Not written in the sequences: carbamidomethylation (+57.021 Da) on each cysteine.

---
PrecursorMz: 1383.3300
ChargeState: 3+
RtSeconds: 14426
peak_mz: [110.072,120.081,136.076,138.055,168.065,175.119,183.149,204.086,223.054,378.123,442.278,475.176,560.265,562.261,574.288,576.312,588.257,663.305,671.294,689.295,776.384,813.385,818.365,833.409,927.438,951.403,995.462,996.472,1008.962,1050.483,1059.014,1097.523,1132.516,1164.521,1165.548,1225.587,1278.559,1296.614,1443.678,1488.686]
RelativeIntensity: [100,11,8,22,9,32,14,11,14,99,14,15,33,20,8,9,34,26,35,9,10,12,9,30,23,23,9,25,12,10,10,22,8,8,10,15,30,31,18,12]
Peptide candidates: {"CPHPLTFDVNNPLHLDYVMAAANLFAQTYGLTGSQDR selected as M+1": "low, 50%", "CPHPLTFDVNNPLHLDYVMAAAN[Deamidated]LFAQTYGLTGSQDR": "very low, 25%", "CPHPLTFDVN[Deamidated]NPLHLDYVMAAANLFAQTYGLTGSQDR": "very low, 5%", "CPHPLTFDVNN[Deamidated]PLHLDYVMAAANLFAQTYGLTGSQDR": "very low, 5%"}
Interpreted peaks (first sequence):
110.072 Imm-H
175.119 y1
1296.614 y12
1278.559 b11-NH3
833.409 y8
663.305 y6
996.472 y9
927.438 b16-NH3++
1097.523 y10
562.261 y5
1443.678 y13
1225.587 y11
1008.962 b17-NH3++
813.385 b14-NH3++
1488.686 b13-NH3
120.081 Imm-F
776.384 y7
576.312 internal PLHLD
136.076 Imm-Y
1164.521 b10-NH3
574.288 internal PLTFD
1132.516 b19++

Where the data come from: Species: Homo sapiens. Experimental condition: material: primary fibroblasts; treatment: interleukin 1-beta; extract: cytoplasmic fraction; method: Q Exactive, data-dependent, label-free. Proteolytic enzyme: trypsin. The technique used to fragment the peptides was HCD.